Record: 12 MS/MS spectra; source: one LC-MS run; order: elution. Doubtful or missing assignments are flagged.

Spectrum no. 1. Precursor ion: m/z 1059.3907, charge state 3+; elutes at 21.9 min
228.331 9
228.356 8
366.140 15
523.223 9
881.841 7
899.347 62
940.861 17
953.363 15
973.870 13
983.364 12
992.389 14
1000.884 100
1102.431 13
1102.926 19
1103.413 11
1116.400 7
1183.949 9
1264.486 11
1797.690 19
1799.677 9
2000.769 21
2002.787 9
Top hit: unassigned
Precursor neutral mass: 3175.150 Da

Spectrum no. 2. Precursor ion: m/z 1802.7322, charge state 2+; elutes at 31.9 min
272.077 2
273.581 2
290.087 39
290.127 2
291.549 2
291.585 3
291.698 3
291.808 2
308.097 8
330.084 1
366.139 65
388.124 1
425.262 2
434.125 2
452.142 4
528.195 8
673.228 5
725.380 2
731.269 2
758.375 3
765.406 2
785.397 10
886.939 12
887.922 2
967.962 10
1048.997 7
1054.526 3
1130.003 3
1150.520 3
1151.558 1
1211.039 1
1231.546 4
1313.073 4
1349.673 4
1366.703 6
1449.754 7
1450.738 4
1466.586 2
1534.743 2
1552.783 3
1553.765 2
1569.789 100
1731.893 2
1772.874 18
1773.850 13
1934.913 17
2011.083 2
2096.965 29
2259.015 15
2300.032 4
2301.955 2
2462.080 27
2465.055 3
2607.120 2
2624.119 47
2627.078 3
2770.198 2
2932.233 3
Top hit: no peptide assigned
Precursor neutral mass: 3603.450 Da

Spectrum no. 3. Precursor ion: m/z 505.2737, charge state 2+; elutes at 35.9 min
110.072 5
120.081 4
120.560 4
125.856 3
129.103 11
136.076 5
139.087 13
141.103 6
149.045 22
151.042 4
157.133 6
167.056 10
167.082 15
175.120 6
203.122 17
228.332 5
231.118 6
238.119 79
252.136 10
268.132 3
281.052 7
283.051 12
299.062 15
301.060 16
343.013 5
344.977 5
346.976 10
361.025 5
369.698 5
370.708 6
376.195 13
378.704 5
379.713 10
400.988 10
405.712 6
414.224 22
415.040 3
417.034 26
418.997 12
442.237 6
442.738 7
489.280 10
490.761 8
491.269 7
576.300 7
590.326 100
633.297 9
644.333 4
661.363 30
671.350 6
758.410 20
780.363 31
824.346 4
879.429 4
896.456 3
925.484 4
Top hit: no confident match
Precursor neutral mass: 1008.533 Da

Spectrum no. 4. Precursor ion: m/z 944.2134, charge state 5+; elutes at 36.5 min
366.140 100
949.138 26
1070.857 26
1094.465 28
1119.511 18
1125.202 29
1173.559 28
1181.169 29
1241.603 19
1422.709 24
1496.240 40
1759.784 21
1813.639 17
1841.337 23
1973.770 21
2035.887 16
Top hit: no reliable match
Precursor neutral mass: 4716.031 Da

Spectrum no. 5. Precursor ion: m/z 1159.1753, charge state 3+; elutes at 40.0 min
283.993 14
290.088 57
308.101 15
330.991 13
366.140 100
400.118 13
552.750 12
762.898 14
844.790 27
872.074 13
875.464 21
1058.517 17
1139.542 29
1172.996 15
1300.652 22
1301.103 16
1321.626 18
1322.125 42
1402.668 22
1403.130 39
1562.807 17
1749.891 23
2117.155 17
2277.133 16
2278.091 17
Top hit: none found
Precursor neutral mass: 3474.504 Da

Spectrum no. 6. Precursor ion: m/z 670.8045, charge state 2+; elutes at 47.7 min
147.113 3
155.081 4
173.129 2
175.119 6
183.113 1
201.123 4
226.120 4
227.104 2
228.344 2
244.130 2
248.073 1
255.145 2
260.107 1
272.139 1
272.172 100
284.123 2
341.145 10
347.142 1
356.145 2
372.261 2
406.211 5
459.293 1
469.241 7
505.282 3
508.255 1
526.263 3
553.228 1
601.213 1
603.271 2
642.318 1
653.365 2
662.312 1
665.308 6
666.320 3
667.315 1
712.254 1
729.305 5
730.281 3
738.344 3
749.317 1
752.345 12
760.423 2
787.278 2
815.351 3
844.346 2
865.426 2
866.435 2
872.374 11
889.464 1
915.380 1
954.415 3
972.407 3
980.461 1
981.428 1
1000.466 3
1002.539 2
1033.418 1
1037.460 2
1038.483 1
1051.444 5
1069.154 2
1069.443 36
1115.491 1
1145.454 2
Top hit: unidentified
Precursor neutral mass: 1339.594 Da

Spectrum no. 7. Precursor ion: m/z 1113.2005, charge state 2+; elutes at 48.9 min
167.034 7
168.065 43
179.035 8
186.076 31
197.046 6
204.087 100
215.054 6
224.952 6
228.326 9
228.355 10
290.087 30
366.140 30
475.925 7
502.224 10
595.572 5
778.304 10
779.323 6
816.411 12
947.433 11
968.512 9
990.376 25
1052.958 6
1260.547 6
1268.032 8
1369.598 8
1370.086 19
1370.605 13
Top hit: unassigned
Precursor neutral mass: 2224.386 Da

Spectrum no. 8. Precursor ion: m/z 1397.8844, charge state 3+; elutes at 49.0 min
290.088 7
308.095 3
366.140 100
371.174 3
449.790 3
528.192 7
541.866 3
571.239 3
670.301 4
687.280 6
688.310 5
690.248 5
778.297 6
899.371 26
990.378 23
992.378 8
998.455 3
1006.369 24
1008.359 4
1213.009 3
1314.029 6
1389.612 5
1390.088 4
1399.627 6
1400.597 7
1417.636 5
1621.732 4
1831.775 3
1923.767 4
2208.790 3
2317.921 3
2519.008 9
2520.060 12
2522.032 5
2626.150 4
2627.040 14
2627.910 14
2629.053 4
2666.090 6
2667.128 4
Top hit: unknown
Precursor neutral mass: 4190.631 Da

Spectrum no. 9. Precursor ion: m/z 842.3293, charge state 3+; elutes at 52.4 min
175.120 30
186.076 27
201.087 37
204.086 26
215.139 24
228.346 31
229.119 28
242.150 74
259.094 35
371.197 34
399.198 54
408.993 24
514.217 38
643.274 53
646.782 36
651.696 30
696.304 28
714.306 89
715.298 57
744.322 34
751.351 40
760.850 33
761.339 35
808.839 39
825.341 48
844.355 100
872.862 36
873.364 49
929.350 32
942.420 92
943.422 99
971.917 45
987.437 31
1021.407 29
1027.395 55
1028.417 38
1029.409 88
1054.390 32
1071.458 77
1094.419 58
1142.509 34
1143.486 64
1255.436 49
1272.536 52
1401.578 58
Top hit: no confident match
Precursor neutral mass: 2523.966 Da

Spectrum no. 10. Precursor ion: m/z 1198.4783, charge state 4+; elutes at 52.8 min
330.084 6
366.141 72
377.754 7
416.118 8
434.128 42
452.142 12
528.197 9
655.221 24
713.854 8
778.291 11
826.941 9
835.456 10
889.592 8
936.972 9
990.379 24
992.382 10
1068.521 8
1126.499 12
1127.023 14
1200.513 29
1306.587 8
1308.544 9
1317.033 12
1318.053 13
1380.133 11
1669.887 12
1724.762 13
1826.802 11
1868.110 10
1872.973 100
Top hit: no peptide assigned
Precursor neutral mass: 4789.884 Da

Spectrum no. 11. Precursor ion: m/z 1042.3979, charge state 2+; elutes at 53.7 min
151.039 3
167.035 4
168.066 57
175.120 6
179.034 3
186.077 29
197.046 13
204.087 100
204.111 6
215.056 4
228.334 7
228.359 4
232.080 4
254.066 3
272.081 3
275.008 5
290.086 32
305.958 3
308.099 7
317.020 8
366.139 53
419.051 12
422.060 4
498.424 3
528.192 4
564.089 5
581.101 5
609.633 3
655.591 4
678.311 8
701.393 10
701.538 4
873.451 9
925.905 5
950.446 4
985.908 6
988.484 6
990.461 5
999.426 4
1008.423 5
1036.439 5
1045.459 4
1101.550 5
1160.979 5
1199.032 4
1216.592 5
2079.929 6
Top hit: no peptide assigned
Precursor neutral mass: 2082.781 Da

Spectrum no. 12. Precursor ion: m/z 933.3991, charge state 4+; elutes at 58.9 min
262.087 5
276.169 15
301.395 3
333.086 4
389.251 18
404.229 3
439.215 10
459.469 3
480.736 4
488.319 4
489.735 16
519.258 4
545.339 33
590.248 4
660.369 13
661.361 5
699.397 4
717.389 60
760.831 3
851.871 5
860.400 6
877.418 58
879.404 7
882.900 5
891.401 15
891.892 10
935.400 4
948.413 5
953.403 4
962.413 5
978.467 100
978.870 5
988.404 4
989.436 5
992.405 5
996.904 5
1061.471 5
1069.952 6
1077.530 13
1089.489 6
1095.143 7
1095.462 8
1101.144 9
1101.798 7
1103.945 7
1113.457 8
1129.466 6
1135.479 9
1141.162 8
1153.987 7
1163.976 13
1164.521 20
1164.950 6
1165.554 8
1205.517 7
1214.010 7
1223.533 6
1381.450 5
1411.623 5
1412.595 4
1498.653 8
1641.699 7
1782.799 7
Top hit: none found
Precursor neutral mass: 3729.567 Da

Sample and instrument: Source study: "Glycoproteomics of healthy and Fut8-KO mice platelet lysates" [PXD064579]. Organism of origin: Mus musculus. Sample conditions: material: platelet lysate; extract: HILIC glycopeptide enrichment of tryptic peptides. The protein sample was treated with trypsin for digestion. The mass spectrometer used was Orbitrap Exploris 480, with HCD as the fragmentation method.